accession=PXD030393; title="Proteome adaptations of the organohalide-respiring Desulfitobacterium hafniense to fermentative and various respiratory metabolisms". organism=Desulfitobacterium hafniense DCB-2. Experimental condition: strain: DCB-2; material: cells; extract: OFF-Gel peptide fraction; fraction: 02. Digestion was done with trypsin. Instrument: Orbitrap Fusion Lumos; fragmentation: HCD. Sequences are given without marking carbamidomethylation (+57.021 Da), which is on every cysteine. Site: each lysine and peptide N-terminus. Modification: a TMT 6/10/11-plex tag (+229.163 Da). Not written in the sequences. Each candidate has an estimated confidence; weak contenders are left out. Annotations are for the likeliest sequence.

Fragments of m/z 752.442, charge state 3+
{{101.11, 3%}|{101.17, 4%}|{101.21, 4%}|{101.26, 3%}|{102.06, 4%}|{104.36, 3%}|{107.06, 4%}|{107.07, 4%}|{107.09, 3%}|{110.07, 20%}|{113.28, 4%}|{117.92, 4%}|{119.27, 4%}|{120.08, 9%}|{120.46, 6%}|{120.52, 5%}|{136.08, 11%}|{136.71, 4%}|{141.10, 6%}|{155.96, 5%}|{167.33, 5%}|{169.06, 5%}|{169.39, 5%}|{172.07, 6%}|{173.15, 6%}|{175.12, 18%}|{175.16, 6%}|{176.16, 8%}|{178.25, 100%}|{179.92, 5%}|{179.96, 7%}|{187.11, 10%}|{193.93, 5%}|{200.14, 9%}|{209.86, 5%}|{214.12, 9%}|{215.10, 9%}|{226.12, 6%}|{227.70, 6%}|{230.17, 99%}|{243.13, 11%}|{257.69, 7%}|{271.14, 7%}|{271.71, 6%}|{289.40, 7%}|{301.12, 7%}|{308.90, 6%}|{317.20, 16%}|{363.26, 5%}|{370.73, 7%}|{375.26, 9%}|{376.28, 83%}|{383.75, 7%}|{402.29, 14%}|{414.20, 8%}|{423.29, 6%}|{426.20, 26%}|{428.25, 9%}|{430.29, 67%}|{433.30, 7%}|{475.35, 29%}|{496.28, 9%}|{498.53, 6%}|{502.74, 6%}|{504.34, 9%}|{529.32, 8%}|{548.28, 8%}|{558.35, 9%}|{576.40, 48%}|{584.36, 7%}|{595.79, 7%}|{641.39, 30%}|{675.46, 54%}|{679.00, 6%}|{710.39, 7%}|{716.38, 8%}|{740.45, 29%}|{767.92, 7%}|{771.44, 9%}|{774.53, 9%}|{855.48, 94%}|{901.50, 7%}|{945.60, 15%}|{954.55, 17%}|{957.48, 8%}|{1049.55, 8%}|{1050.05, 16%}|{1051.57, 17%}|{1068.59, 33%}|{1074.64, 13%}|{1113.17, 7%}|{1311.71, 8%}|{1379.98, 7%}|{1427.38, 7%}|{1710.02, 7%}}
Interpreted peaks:
y1 +K	376.28
y2 +V	475.35
y3 +T	576.40
y4 +V	675.46
y5 +V	774.53
y7 +GN	945.60
y8 +E	1074.64
b1 +S	317.20
b2 +I	430.29
b4 +PG	584.36
b5 +G	641.39
b6 +V	740.45
b7 +D	855.48
b8 +V	954.55
b9 +N	1068.59
b9-NH3	1051.57
a2	402.29
internal GN	172.07
internal VD-CO	187.11
internal VN	214.12
internal VD	215.10
internal IE	243.13
internal GNV	271.14
internal EGN	301.12
internal NIEG	414.20
internal PGGVD	426.20
immonium E	102.06
intact tag	230.17
Plausible peptides: {"SIPGGVDVNIEGNVVTVK": "99%"}
PTMs: only the fixed ones | Formula: C94[13C]8H173N23[15N]2O31 | Monoisotopic mass: 2254.2938 Da | Share of listed intensity explained: 58% | Species: Desulfitobacterium hafniense | Precursor neutral mass: 2254.304 Da | Peptide ends: one end was not made by the enzyme | Stretches of unproven order: P3-G4, G12-N13